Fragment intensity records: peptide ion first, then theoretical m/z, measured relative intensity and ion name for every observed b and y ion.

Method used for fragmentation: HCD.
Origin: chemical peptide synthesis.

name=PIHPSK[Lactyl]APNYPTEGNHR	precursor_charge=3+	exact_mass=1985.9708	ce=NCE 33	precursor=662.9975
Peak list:
- 175.1190; I=210 = y1
- 348.2030; I=124 = b3
- 366.7056; I=39 = b6^2
- 402.2242; I=72 = b7^2
- 405.6963; I=257 = y7^2
- 426.2208; I=29 = y3
- 450.7505; I=41 = b8^2
- 483.2422; I=191 = y4
- 487.2279; I=49 = y8^2
- 507.7720; I=89 = b9^2
- 589.3036; I=48 = b10^2
- 592.7758; I=35 = y10^2
- 612.2849; I=127 = y5
- 713.3325; I=221 = y6
- 732.4039; I=106 = b6
- 803.4410; I=436 = b7
- 810.3853; I=1000 = y7
- 820.3948; I=53 = y14^2
- 973.4486; I=128 = y8
- 1014.5367; I=212 = b9
- 1087.4916; I=48 = y9
- 1177.6000; I=117 = b10
- 1184.5443; I=87 = y10

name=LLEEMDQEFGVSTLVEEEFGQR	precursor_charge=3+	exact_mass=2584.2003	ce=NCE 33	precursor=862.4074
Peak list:
- 175.1190; I=243 = y1
- 227.1754; I=153 = b2
- 303.1775; I=88 = y2
- 356.2180; I=89 = b3
- 360.1990; I=210 = y3
- 485.2606; I=60 = b4
- 507.2674; I=310 = y4
- 616.3011; I=31 = b5
- 636.3100; I=259 = y5
- 731.3280; I=102 = b6
- 765.3526; I=387 = y6
- 859.3866; I=50 = b7
- 894.3952; I=869 = y7
- 988.4292; I=251 = b8
- 993.4636; I=1000 = y8
- 1106.5476; I=235 = y9
- 1135.4976; I=99 = b9
- 1192.5190; I=242 = b10
- 1207.5953; I=158 = y10
- 1291.5875; I=52 = b11
- 1294.6273; I=239 = y11
- 1450.7173; I=48 = y13

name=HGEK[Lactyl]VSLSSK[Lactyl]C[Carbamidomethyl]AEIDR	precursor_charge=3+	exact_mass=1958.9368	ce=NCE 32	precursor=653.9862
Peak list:
- 175.1190; I=1000 = y1
- 195.0876; I=238 = b2
- 202.1186; I=10 = y3^2
- 262.6268; I=81 = b4^2
- 290.1459; I=210 = y2
- 312.1610; I=313 = b5^2
- 324.1302; I=71 = b3
- 355.6770; I=150 = b6^2
- 403.2299; I=304 = y3
- 412.2191; I=99 = b7^2
- 499.2511; I=31 = b9^2
- 524.2463; I=279 = b4
- 532.2725; I=356 = y4
- 603.3097; I=618 = y5
- 623.3148; I=630 = b5
- 710.3468; I=332 = b6
- 779.3643; I=161 = b13^2
- 823.4308; I=215 = b7
- 910.4629; I=254 = b8
- 997.4949; I=292 = b9
- 1050.4884; I=247 = y8
- 1137.5205; I=22 = y9

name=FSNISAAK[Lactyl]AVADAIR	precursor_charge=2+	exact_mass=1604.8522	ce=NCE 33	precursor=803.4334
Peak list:
- 175.1190; I=151 = y1
- 235.1077; I=79 = b2
- 288.2030; I=30 = y2
- 349.1506; I=278 = b3
- 358.2085; I=2 = y7^2
- 359.2401; I=252 = y3
- 458.2665; I=4 = y8^2
- 462.2347; I=42 = b4
- 474.2671; I=82 = y4
- 493.7851; I=3 = y9^2
- 529.3036; I=2 = y10^2
- 545.3042; I=179 = y5
- 549.2667; I=21 = b5
- 620.3038; I=17 = b6
- 644.3726; I=173 = y6
- 691.3409; I=22 = b7
- 715.4097; I=385 = y7
- 891.4570; I=12 = b8
- 915.5258; I=325 = y8
- 962.4942; I=10 = b9
- 986.5629; I=447 = y9
- 1057.6000; I=412 = y10
- 1061.5626; I=14 = b10
- 1144.6321; I=1000 = y11
- 1257.7162; I=108 = y12
- 1371.7590; I=32 = y13
- 1458.7911; I=11 = y14

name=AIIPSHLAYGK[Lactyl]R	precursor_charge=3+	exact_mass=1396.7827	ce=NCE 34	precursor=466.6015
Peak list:
- 175.1190; I=268 = y1
- 185.1284; I=379 = b2
- 298.2125; I=14 = b3
- 375.2350; I=19 = y2
- 402.2423; I=10 = b8^2
- 432.2565; I=157 = y3
- 458.7536; I=364 = y7^2
- 502.2696; I=134 = y8^2
- 550.7960; I=358 = y9^2
- 595.3198; I=352 = y4
- 607.3380; I=83 = y10^2
- 619.3562; I=15 = b6
- 666.3569; I=1000 = y5
- 779.4410; I=783 = y6
- 916.4999; I=163 = y7
- 1003.5320; I=263 = y8
- 1100.5847; I=87 = y9

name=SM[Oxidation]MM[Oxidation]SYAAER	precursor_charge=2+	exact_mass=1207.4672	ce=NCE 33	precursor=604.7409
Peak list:
- 175.1190; I=566 = y1
- 235.0747; I=858 = b2
- 304.1616; I=74 = y2
- 366.1152; I=232 = b3
- 375.1987; I=213 = y3
- 446.2358; I=351 = y4
- 487.7072; I=82 = y8^2
- 513.1506; I=61 = b4
- 609.2991; I=359 = y5
- 696.3311; I=1000 = y6
- 843.3665; I=429 = y7
- 974.4070; I=648 = y8

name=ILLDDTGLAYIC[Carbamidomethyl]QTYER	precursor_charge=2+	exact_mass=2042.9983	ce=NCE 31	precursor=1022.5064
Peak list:
- 175.1190; I=343 = y1
- 227.1754; I=1000 = b2
- 304.1616; I=36 = y2
- 340.2595; I=46 = b3
- 455.2864; I=71 = b4
- 467.2249; I=173 = y3
- 568.2725; I=32 = y4
- 570.3134; I=27 = b5
- 602.2768; I=10 = y9^2
- 696.3311; I=96 = y5
- 728.3825; I=86 = b7
- 841.4666; I=72 = b8
- 856.3618; I=488 = y6
- 912.5037; I=95 = b9
- 969.4459; I=476 = y7
- 1075.5670; I=23 = b10
- 1132.5092; I=365 = y8
- 1203.5463; I=162 = y9
- 1373.6519; I=68 = y11
- 1589.7264; I=16 = y13

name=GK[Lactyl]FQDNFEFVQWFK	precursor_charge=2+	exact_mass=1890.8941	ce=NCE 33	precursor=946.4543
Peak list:
- 147.1128; I=205 = y1
- 258.1448; I=1000 = b2
- 294.1812; I=300 = y2
- 405.2133; I=250 = b3
- 480.2605; I=411 = y3
- 533.2719; I=27 = b4
- 608.3191; I=371 = y4
- 648.2988; I=35 = b5
- 707.3875; I=241 = y5
- 854.4559; I=267 = y6
- 909.4101; I=16 = b7
- 983.4985; I=242 = y7
- 1130.5669; I=199 = y8
- 1244.6099; I=150 = y9
- 1359.6368; I=276 = y10
- 1487.6954; I=107 = y11
- 1634.7638; I=137 = y12

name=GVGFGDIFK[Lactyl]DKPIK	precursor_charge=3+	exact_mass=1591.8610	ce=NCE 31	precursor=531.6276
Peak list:
- 147.1128; I=857 = y1
- 157.0972; I=1000 = b2
- 214.1186; I=117 = b3
- 260.1969; I=125 = y2
- 357.2496; I=221 = y3
- 400.7475; I=27 = y6^2
- 474.2816; I=302 = y7^2
- 485.3446; I=186 = y4
- 497.2556; I=38 = b9^2
- 530.8237; I=119 = y8^2
- 554.7691; I=9 = b10^2
- 588.3372; I=136 = y9^2
- 600.3715; I=157 = y5
- 616.8479; I=483 = y10^2
- 690.3821; I=229 = y11^2
- 718.8928; I=628 = y12^2
- 800.4876; I=229 = y6
- 947.5560; I=295 = y7
- 993.5040; I=12 = b9
- 1060.6401; I=134 = y8
- 1232.6885; I=158 = y10

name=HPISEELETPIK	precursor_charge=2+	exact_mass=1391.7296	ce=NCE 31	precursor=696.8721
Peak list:
- 147.1128; I=1000 = y1
- 235.1190; I=954 = b2
- 260.1969; I=61 = y2
- 347.1638; I=14 = b6^2
- 348.2030; I=94 = b3
- 357.2496; I=693 = y3
- 415.2369; I=19 = y7^2
- 458.2973; I=191 = y4
- 468.2271; I=68 = b8^2
- 564.2776; I=68 = b5
- 587.3399; I=56 = y5
- 628.3427; I=173 = y11^2
- 693.3203; I=16 = b6
- 700.4240; I=60 = y6
- 806.4043; I=10 = b7
- 935.4469; I=184 = b8
- 958.5092; I=40 = y8
- 1036.4945; I=82 = b9
- 1045.5411; I=472 = y9
- 1158.6252; I=335 = y10
- 1246.6313; I=69 = b11
- 1255.6780; I=253 = y11

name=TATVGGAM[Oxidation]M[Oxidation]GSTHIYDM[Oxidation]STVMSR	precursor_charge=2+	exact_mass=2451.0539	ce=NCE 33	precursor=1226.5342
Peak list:
- 173.0921; I=285 = b2
- 175.1190; I=580 = y1
- 262.1510; I=516 = y2
- 274.1397; I=761 = b3
- 393.1915; I=970 = y3
- 492.2599; I=625 = y4
- 593.3076; I=489 = y5
- 680.3396; I=582 = y6
- 827.3750; I=816 = y7
- 942.4019; I=523 = y8
- 1105.4652; I=1000 = y9
- 1218.5493; I=679 = y10
- 1600.7094; I=359 = y14